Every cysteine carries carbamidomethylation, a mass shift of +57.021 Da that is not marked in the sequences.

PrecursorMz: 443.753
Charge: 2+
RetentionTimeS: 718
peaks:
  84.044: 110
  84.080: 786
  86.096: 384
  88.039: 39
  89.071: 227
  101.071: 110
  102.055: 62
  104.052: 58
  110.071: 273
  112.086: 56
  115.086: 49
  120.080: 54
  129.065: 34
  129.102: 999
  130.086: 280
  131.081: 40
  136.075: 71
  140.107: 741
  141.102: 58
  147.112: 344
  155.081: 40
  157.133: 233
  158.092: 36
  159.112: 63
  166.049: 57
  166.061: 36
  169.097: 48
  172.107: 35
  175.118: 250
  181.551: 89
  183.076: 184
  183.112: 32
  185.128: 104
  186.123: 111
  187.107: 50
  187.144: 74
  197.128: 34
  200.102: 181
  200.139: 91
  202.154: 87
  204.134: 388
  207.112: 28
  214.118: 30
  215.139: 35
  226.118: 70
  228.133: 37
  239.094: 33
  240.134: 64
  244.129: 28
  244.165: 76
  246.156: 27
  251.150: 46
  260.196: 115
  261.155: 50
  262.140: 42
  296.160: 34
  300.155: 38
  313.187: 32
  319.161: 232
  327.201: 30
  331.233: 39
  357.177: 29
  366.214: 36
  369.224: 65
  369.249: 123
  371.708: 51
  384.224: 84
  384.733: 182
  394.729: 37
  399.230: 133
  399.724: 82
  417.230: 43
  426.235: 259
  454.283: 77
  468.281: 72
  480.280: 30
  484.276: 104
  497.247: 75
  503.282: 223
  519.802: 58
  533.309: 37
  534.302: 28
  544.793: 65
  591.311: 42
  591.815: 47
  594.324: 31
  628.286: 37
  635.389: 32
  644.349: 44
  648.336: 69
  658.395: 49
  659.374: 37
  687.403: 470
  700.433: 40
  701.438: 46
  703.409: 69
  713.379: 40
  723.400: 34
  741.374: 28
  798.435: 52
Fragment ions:
| m/z | ion |
|---|---|
| 147.112 | y1 |
| 204.134 | y2 |
| 319.161 | y3 |
| 503.282 | y4 |
| 687.403 | y5 |
| 200.102 | b2 |
| 384.224 | b3 |
| 129.102 | y1-H2O |
| 130.086 | y1-NH3 |
| 186.123 | y2-H2O |
| 187.107 | y2-NH3 |
| 798.435 | y6-NH3 |
| 399.230 | y6-H2O^2 |
| 399.724 | y6-NH3^2 |
| 183.076 | b2-NH3 |
| 366.214 | b3-H2O |
| 172.107 | a2 |
| 357.177 | K(+56.03)DG internal |
| 484.276 | K(+56.03)K(+56.03)D internal |
| 84.044 | imm(Q-NH3) |
| 84.080 | imm(K-NH3) |
| 88.039 | imm(D) |
| 101.071 | imm(Q) |
Assignment: AQK(+56.03)K(+56.03)DGK
Posterior probability: 90%
Alternative assignments: n/a
Mods: propionylation on K3 and propionylation on K4
Formula: C38H67N11O13
Theoretical neutral mass: 885.4920 Da
Intensity explained: 45%
Order not fixed by the main ion series: A1-Q2

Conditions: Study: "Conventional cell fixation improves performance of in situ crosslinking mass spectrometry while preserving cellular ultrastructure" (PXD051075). Species in the dataset: Escherichia coli and Homo sapiens. Sample conditions: strain: A549; material: cells; treatment: 4% formaldehyde fixation; dose: 1 mM labeling reagent; time: 30 min labeling; medium: Ham's F-12K with 10% FBS. The proteins underwent trypsin digestion. Acquisition: HCD on Orbitrap Eclipse.